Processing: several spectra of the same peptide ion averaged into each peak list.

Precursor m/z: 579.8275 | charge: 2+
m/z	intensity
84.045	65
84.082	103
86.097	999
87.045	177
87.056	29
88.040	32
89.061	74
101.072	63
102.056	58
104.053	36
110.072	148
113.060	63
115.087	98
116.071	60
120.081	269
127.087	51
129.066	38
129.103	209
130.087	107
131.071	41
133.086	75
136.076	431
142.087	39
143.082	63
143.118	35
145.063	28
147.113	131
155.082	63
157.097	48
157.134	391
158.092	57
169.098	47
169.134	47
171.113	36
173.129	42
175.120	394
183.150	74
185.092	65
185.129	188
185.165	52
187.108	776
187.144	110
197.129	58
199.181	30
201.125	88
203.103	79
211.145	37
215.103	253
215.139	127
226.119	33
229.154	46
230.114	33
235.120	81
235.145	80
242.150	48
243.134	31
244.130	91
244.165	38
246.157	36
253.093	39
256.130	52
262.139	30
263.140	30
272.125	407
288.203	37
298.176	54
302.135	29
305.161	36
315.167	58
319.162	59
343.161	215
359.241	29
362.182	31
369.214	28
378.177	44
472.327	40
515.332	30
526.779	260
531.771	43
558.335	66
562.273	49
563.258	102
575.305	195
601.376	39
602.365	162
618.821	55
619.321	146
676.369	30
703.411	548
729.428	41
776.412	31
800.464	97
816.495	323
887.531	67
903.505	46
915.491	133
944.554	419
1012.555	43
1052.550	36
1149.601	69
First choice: DVGAITSNIIR
Certainty: confident
Modified residues: none; Calculated monoisotopic mass: 1157.6404 Da; Intensity explained: 54%; Cleavages seen: 8 of 10; Order not shown by the fragments: D1-V2, N8-I9
Peak identities: 86.10 is Imm-L/I, 87.06 is Imm-N, 88.04 is a1, 101.07 is int. GA-CO, 129.07 is int. GA, 129.10 is int. VG-CO, 157.10 is int. VG, 157.13 is int. AI-CO, 158.09 is y1-NH3, 175.12 is y1, 185.13 is int. AI, 187.11 is a2, 187.14 is int. IT-CO, 197.13 is int. IT-H2O, 215.10 is b2, 215.14 is int. IT, 242.15 is int. GAI, 244.13 is a3, 272.13 is b3, 288.20 is y2, 315.17 is a4, 343.16 is b4, 515.33 is y4, 602.37 is y5, 703.41 is y6, 816.50 is y7, 887.53 is y8, 944.55 is y9

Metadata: Taxonomy: Escherichia coli. Tandem mass spectra were obtained by HCD.